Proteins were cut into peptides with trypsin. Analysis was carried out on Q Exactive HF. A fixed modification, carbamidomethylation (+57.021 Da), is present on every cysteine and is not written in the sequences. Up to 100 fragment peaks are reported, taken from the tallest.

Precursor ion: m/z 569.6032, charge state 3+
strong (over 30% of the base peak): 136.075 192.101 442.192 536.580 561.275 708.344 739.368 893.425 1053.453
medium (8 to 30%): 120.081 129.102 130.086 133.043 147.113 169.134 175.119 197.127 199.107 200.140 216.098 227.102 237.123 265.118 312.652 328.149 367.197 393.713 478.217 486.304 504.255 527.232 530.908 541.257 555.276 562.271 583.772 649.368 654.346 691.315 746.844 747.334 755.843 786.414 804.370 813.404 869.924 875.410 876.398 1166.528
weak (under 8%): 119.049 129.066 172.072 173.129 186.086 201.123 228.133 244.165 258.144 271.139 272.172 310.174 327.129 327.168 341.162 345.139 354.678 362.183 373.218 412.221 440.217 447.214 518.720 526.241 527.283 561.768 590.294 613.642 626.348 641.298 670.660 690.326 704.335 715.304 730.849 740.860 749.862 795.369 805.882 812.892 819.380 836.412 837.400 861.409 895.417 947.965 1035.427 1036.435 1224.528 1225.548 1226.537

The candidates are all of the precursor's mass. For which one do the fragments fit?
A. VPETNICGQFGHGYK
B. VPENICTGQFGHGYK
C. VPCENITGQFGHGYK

Choice A (VPETNICGQFGHGYK).

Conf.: confident
Fragment assignments: immonium F at 120.081, y1-H2O at 129.102, y1-NH3 at 130.086, immonium C(cam) at 133.043, immonium Y at 136.075, y1 at 147.113, a2 at 169.134, int(GQ) at 186.086, b2 at 197.127, int(PE-CO) at 199.107, int(NI-CO) at 200.140, int(TN) at 216.098, int(PE) at 227.102, int(NI) at 228.133, y2 at 310.174, int(ETN-H2O) at 327.129, int(PET) at 328.149, int(ETN) at 345.139, y6^2 at 354.678, y3 at 367.197, int(PETN) at 442.192, y8^2 at 447.214, y4 at 504.255, y9-NH3^2 at 518.720, y9^2 at 527.232, y14^3 at 536.580, b5 at 541.257, int(PETNI) at 555.276, y5 at 561.275, y10^2 at 583.772, a6 at 626.348, b6 at 654.346, y12^2 at 691.315, y6 at 708.344, int(PETNIC) at 715.304, y13-H2O^2 at 746.844, y13-NH3^2 at 747.334, y13^2 at 755.843, y14-H2O^2 at 795.369, y14^2 at 804.370, y7-NH3 at 819.380, y7 at 836.412, y8-NH3 at 876.398, y8 at 893.425, y9-NH3 at 1036.435, y9 at 1053.453, y10 at 1166.528